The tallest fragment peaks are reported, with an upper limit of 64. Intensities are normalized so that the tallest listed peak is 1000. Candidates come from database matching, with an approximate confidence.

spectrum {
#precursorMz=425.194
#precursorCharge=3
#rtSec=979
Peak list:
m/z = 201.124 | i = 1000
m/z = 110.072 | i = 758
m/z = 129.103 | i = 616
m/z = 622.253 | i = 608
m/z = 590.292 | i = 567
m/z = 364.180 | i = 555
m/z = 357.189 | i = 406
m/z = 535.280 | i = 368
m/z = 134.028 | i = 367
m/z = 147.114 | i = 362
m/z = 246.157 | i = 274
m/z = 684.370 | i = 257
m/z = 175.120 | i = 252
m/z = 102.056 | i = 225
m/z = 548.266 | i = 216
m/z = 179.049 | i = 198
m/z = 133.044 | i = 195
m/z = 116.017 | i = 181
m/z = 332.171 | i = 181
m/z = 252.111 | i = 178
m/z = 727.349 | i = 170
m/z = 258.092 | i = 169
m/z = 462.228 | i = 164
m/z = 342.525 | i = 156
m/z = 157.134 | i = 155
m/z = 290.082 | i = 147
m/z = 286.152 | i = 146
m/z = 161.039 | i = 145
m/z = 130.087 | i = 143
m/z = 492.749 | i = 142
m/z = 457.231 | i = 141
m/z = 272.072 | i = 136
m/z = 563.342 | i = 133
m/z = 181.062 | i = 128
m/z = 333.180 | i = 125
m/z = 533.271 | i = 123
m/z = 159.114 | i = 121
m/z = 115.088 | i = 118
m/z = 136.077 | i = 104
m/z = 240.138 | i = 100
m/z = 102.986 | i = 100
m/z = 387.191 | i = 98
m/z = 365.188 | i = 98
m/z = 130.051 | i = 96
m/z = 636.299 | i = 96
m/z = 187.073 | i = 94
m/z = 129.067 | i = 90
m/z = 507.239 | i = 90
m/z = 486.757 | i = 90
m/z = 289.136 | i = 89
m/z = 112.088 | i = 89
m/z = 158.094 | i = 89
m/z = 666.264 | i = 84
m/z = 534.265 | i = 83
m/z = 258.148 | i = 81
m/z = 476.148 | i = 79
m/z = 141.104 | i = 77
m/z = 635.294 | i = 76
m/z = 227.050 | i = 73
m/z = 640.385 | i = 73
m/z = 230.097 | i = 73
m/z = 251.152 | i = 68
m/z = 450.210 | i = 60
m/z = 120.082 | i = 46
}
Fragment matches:
- 175.120: y1 +R
- 246.157: y2 +A
- 462.228: y4 +SE
- 533.271: y5 +A
- 590.292: y6 +G
- 727.349: y7 +H
- 364.180: y7^2+
- 457.231: y9^2+ +SV
- 492.749: y10^2+ +A
- 290.082: b2 +C(cam)Q(deam)
- 158.094: y1-17
- 357.189: y3-18
- 548.266: y11-18^2+
- 272.072: b2-18
- 666.264: b6-18
- 133.044: a1
- 258.148: internal ASV
- 387.191: internal Q(deam)ASV
- 102.056: imm E
- 110.072: imm H
- 112.088: imm R-17
Rank 1: C(cam)Q(deam)ASVHGASEAR [99%]
Modifications: carbamidomethylation on C1 and deamidation on Q2; Calculated mass: 1272.5517 Da; Share of listed intensity explained: 39%; Taxon: Homo sapiens

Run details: The sample was sourced from Homo sapiens. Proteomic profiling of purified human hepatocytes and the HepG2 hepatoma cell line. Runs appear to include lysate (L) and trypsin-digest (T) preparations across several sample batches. Sample details: method: Q Exactive, LC-MS/MS. enzyme=trypsin. Fragmented by HCD.